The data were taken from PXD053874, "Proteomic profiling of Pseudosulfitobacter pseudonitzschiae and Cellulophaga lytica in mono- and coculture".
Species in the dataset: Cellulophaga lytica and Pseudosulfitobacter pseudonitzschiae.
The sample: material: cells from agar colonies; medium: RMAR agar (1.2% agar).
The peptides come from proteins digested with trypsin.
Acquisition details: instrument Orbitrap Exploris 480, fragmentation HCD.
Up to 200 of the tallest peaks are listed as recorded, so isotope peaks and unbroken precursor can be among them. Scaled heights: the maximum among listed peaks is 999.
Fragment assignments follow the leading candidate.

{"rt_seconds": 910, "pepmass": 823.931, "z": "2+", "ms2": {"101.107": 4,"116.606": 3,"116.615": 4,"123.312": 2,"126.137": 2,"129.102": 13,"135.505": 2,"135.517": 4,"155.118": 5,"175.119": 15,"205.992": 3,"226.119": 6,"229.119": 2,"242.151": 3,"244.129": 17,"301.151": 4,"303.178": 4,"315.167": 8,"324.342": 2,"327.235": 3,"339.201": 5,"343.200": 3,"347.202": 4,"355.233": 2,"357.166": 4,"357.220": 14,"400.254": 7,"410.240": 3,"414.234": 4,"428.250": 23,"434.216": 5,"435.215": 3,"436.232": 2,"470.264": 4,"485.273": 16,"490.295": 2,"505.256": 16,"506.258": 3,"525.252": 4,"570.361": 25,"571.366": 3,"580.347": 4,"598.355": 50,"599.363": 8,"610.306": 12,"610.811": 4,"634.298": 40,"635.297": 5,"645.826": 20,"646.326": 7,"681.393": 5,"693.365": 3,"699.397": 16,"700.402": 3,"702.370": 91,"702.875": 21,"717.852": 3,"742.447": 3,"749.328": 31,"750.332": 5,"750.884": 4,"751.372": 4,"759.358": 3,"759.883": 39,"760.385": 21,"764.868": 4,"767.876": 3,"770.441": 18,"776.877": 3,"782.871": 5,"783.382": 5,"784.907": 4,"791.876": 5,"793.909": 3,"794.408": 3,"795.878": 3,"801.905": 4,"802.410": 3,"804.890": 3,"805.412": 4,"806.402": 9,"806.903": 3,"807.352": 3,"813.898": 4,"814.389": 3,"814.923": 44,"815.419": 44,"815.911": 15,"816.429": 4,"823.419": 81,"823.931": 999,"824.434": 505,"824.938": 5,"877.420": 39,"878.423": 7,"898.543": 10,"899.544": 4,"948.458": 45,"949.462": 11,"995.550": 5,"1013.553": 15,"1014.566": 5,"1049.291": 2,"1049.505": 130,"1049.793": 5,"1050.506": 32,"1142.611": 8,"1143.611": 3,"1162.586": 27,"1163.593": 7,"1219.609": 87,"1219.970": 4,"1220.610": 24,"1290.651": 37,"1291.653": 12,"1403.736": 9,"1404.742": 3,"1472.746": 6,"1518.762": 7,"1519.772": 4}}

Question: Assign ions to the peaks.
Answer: 175.119 y(1) +R; 303.178 y(2) +Q; 434.216 y(3) +M; 505.256 y(4) +A; 634.298 y(5) +E; 749.328 y(6) +D; 877.420 y(7) +K; 948.458 y(8) +A; 1049.505 y(9) +T; 525.252 y(9)^2; 1162.586 y(10) +I; 1219.609 y(11) +G; 610.306 y(11)^2; 1290.651 y(12) +A; 645.826 y(12)^2; 1403.736 y(13) +L; 702.370 y(13)^2; 1518.762 y(14) +D; 759.883 y(14)^2; 244.129 b(2) +KD; 428.250 b(4) +LA; 485.273 b(5) +G; 598.355 b(6) +I; 699.397 b(7) +T; 770.441 b(8) +A; 898.543 b(9) +K; 1013.553 b(10) +D; 1142.611 b(11) +E; 1472.746 b(14) +AMQ; 693.365 y(13)-H2O^2; 750.884 y(14)-H2O^2; 751.372 y(14)-NH3^2; 226.119 b(2)-H2O; 339.201 b(3)-H2O; 410.240 b(4)-H2O; 580.347 b(6)-H2O; 681.393 b(7)-H2O; 995.550 b(10)-H2O; 101.107 a(1); 400.254 a(4); 570.361 a(6); 742.447 a(8); 814.923 precursor-H2O^2; 823.931 precursor^2; 229.119 DL internal; 242.151 LAG internal; 315.167 AKD internal; 343.200 AGIT internal; 355.233 LAGI internal; 435.215 y(3) M+1; 506.258 y(4) M+1; 571.366 a(6) M+1; 599.363 b(6) M+1; 610.811 y(11)^2 M+1; 635.297 y(5) M+1; 646.326 y(12)^2 M+1; 700.402 b(7) M+1; 702.875 y(13)^2 M+1; 750.332 y(6) M+1; 760.385 y(14)^2 M+1; 815.419 precursor-H2O^2 M+1; 824.434 precursor^2 M+1; 824.938 precursor^2 M+2; 878.423 y(7) M+1; 899.544 b(9) M+1; 949.462 y(8) M+1; 1050.506 y(9) M+1; 1143.611 b(11) M+1; 1163.593 y(10) M+1; 1220.610 y(11) M+1; 1291.653 y(12) M+1; 1404.742 y(13) M+1; 1519.772 y(14) M+1

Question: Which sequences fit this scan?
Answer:
1. KDLAGITAKDEAMQR, probability 99%

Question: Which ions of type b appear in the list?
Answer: b2, b4, b5, b6, b7, b8, b9, b10, b11 and b14.

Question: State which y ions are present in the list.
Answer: y1, y2, y3, y4, y5, y6, y7, y8, y9, y10, y11, y12, y13 and y14.

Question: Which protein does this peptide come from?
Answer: Peptidase S8 and S53 subtilisin kexin sedolisin (Celly_1303, F0RH90, Cellulophaga lytica), residues 205 to 219.